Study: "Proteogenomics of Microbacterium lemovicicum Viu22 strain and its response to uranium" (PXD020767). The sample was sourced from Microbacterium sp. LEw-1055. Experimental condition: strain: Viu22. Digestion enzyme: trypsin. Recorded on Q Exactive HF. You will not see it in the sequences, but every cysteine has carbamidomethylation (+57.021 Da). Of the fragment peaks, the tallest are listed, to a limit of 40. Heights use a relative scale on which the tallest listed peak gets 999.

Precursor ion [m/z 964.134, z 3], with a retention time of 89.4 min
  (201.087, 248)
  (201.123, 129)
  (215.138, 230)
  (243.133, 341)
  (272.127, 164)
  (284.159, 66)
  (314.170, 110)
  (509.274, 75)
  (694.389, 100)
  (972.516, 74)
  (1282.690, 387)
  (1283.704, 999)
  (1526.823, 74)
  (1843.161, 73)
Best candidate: LEAEALAGSPYDHRDDIVEDLAATYR
Match confidence: low
Matched peaks: {"243.133": "b2", "215.138": "a2", "272.127": "int AEA", "314.170": "b3", "694.389": "y6"}